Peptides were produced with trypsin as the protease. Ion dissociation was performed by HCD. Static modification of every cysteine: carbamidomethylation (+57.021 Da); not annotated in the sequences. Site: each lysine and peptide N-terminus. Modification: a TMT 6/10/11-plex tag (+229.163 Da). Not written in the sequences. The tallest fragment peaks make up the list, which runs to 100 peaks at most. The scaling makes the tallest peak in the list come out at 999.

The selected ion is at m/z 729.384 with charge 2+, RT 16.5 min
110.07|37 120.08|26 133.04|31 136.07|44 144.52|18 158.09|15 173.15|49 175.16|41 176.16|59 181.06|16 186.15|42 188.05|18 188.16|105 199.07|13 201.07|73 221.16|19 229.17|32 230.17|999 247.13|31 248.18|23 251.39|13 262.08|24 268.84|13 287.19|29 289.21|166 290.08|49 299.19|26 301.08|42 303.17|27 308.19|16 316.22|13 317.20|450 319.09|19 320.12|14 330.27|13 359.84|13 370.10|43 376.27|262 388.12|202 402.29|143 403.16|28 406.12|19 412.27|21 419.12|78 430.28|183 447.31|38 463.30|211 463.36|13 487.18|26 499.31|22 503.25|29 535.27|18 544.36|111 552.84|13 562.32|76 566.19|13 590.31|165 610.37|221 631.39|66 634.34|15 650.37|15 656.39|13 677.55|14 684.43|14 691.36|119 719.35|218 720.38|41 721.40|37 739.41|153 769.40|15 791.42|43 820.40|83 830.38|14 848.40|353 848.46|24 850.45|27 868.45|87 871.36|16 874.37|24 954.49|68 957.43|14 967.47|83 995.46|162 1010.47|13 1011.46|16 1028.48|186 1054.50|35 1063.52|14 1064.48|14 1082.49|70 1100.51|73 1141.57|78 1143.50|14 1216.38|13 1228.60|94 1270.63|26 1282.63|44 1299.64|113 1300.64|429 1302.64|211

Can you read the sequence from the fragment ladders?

At charge 2+, a precursor m/z of 729.384 gives a neutral mass of 1456.753 Da.

Starting from water plus a proton (19.018), the y series reads from the C-terminus:
y1 376.27: +357.25 = K(+229.16)
y2 463.30: +87.03 = S
y3 610.37: +147.07 = F
y4 739.41: +129.04 = E
y5 868.45: +129.04 = E
y6 1028.48: +160.03 = C(+57.02)
y7 1141.57: +113.09 = L/I
Delta mass, final y ion to intact peptide (MH+): 316.19 = S with the terminal +229.16

b series, N-terminal end first, starting from the mass of a proton (1.007):
b1 317.20: +316.19 = S with the terminal +229.16
b2 430.28: +113.08 = L/I
b3 590.31: +160.03 = C(+57.02)
b4 719.35: +129.04 = E
b5 848.40: +129.05 = E
b6 995.46: +147.06 = F
b7 1082.49: +87.03 = S
The gap from the last b ion to the whole peptide (MH+, less water) is 357.26, which corresponds to K(+229.16)

The peptide in the match is SICEEFSK, at 1456.764 Da by calculation. The mass differences alone cannot distinguish L from I.

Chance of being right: 99%
Peak identities: 120.08 = imm(F), 133.04 = imm(C(cam)), 230.17 = whole tag, 262.08 = int CE-CO, 289.21 = a1, 290.08 = int CE, 317.20 = b1, 376.27 = y1, 402.29 = a2, 403.16 = int ICE, 412.27 = b2-H2O, 419.12 = int CEE, 430.28 = b2, 463.30 = y2, 562.32 = a3, 566.19 = int CEEF, 590.31 = b3, 610.37 = y3, 691.36 = a4, 719.35 = b4, 720.38 = parent-H2O²⁺, 721.40 = y4-H2O, 739.41 = y4, 820.40 = a5, 830.38 = b5-H2O, 848.40 = b5, 850.45 = y5-H2O, 868.45 = y5, 967.47 = a6, 995.46 = b6, 1010.47 = y6-H2O, 1011.46 = y6-NH3, 1028.48 = y6, 1054.50 = a7, 1064.48 = b7-H2O, 1082.49 = b7, 1141.57 = y7